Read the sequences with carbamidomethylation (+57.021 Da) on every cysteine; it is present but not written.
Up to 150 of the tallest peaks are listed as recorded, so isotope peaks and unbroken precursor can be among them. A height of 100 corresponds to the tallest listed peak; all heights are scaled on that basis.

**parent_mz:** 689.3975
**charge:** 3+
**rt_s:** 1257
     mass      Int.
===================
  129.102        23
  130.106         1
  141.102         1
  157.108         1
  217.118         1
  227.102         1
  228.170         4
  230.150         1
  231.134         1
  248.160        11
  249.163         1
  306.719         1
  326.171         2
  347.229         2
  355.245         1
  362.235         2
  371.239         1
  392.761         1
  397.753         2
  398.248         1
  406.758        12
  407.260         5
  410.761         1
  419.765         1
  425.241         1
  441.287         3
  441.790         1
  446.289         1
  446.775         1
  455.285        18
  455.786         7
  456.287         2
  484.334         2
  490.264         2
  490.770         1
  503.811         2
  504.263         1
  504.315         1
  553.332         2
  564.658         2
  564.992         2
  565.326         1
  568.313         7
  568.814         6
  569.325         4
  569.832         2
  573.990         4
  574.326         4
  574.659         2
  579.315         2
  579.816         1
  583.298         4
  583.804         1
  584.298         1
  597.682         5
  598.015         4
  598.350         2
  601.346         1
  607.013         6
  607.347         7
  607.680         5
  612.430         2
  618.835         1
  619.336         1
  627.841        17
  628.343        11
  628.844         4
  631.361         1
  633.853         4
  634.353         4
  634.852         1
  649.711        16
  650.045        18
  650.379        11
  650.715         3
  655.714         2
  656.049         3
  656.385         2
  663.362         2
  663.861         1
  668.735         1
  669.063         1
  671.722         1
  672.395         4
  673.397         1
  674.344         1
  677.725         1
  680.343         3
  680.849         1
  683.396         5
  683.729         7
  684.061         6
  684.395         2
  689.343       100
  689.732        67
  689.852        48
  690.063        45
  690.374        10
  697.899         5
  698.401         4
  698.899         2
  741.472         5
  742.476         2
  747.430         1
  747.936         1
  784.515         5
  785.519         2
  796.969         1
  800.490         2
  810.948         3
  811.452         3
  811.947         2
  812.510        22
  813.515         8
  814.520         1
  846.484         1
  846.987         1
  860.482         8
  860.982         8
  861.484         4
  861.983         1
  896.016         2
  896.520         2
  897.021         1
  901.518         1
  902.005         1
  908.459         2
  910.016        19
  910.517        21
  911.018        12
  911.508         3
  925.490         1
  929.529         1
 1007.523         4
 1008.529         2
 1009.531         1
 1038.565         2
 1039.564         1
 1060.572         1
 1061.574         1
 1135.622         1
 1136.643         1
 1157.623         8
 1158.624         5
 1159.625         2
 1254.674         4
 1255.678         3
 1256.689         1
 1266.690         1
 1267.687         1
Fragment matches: y2 +KT 248.160, y3 +V 347.229, y6 +PEV 672.395, y7 +K 800.490, y8 +E 929.529, y9 +M 1060.572, y10 +P 1157.623, y10²⁺ 579.315, y11 +P 1254.674, y11²⁺ 627.841, y12²⁺ +A 663.362, b4 484.334, b5 +K 612.430, b5²⁺ 306.719, b6 +E 741.472, b6²⁺ 371.239, b7 +A 812.510, b7²⁺ 406.758, b8²⁺ +P 455.285, b9²⁺ +P 503.811, b11 +ME 1266.690, b11²⁺ 633.853, b12²⁺ +K 697.899, b14²⁺ +PE 810.948, b15²⁺ +V 860.482, b16²⁺ +V 910.016, y2-H2O 230.150, y2-NH3 231.134, y11-H2O²⁺ 618.835, b6-H2O²⁺ 362.235, b7-H2O²⁺ 397.753, b7-NH3²⁺ 398.248, b8-NH3²⁺ 446.775, a7 784.515, precursor-H2O³⁺ 683.396, precursor-NH3³⁺ 683.729, int(PE) 227.102, int(VK) 228.170, int(PEV) 326.171, int(PEVV) 425.241, int(PEVVK) 553.332, int(PPMEKP) 680.343, y2 M+1 249.163, b7²⁺ M+1 407.260, b8²⁺ M+1 455.786, b8²⁺ M+2 456.287, b9²⁺ M+1 504.315, y10²⁺ M+1 579.816, y11-H2O²⁺ M+1 619.336, y11²⁺ M+1 628.343, y11²⁺ M+2 628.844, b11²⁺ M+1 634.353, b11²⁺ M+2 634.852, y12²⁺ M+1 663.861, y6 M+1 673.397, precursor-NH3³⁺ M+1 684.061, precursor-NH3³⁺ M+2 684.395, b12²⁺ M+1 698.401, b12²⁺ M+2 698.899, b6 M+1 742.476, a7 M+1 785.519, b14²⁺ M+1 811.452, b14²⁺ M+2 811.947, b7 M+1 813.515, b7 M+2 814.520, b15²⁺ M+1 860.982, b15²⁺ M+2 861.484, b15²⁺ M+3 861.983, b16²⁺ M+1 910.517, b16²⁺ M+2 911.018, y9 M+1 1061.574, y10 M+1 1158.624, y10 M+2 1159.625, y11 M+1 1255.678, y11 M+2 1256.689, b11 M+1 1267.687
Proposed peptides:
* RKAKKEAPPMEKPEVVKT (99%)
Modifications: none; Bond coverage: 12 of 17; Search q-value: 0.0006; Protein's organism: Homo sapiens; Termini: one end was not made by the enzyme

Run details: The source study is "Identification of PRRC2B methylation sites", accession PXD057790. Taxon: Homo sapiens. Sample details: strain: HEK 293T; extract: chymotrypsin digest. The protein sample was treated with chymotrypsin for digestion. Mass spectrometer Q Exactive, fragmentation HCD.